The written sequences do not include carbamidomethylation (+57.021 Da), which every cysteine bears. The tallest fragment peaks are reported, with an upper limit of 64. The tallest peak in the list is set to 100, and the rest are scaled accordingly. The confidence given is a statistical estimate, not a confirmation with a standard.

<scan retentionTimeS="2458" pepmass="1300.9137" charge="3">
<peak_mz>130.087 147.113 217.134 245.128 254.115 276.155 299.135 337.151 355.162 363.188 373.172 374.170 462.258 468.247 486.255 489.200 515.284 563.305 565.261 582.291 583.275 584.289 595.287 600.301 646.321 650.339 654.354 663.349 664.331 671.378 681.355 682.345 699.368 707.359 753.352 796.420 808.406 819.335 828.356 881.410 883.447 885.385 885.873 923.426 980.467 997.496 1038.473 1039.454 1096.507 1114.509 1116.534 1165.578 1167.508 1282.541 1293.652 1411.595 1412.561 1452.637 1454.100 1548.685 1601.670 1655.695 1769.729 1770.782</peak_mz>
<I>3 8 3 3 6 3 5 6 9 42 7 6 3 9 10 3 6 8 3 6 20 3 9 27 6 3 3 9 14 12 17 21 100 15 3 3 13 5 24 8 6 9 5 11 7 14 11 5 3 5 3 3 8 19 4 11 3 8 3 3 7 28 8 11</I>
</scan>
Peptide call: PSSTLNVPSNPAQSAQSQSSYNPFEDEDDTGSTVSEK
Estimated confidence: 0.99
Modified residues: none
Monoisotopic mass: 3899.7093 Da
Error: +2.5 ppm
Explained intensity: 84%
Bonds covered: 24 of 36
Species: Homo sapiens
Peak labels:
147.113 → y1 +K
276.155 → y2 +E
363.188 → y3 +S
462.258 → y4 +V
563.305 → y5 +T
650.339 → y6 +S
707.359 → y7 +G
808.406 → y8 +T
923.426 → y9 +D
1038.473 → y10 +D
1167.508 → y11 +E
1282.541 → y12 +D
1411.595 → y13 +E
1655.695 → y15 +PF
828.356 → y15^2
1769.729 → y16 +N
885.385 → y16^2
1452.637 → y27^2
1601.670 → y30^2 +PSN
373.172 → b4
486.255 → b5 +L
600.301 → b6 +N
699.368 → b7 +V
796.420 → b8 +P
883.447 → b9 +S
997.496 → b10 +N
1165.578 → b12 +PA
1293.652 → b13 +Q
130.087 → y1-17
819.335 → y15-18^2
254.115 → b3-18
355.162 → b4-18
468.247 → b5-18
582.291 → b6-18
583.275 → b6-17
681.355 → b7-18
682.345 → b7-17
980.467 → b10-17
671.378 → a7
217.134 → internal PF-28
245.128 → internal PF
299.135 → internal PSN
374.170 → internal PFE
489.200 → internal PFED
595.287 → internal PSNPAQ

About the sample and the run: The origin of the sample is Homo sapiens. Enzymatic digestion was performed using trypsin. Tandem mass spectra were obtained by HCD.